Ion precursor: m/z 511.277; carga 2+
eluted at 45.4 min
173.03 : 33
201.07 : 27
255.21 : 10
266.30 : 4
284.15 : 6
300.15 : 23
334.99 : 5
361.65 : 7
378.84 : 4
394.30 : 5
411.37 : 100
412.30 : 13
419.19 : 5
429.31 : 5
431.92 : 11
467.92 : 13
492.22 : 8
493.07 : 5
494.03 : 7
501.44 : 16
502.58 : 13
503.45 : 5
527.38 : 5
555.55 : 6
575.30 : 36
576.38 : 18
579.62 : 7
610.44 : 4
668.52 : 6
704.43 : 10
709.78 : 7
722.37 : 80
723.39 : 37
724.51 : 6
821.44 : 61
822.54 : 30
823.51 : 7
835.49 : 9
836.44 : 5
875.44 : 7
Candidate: SLVFYQHK
How sure: 99%
Also possible: none found
Modified residues: none; Chemical formula: C49H72N12O12; Explained intensity: 74%; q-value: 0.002; Order not fixed by the main ion series: none
Peaks accounted for:
173.03,a2
201.07,b2
284.15,y2
300.15,b3
361.65,y5 2+
394.30,y3-H2O
411.37,y6 2+
419.19,a4
429.31,b4-H2O
467.92,y7 2+
575.30,y4
576.38,y4 M+1
610.44,b5
722.37,y5
723.39,y5 M+1
821.44,y6
822.54,y6 M+1
875.44,b7

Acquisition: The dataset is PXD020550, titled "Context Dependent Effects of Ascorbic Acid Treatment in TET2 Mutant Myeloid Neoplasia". Origin (species): Homo sapiens. Digestion enzyme: trypsin. Acquisition: CID on LTQ Orbitrap Elite. MS2 resolution: low (0.5 m/z tolerance).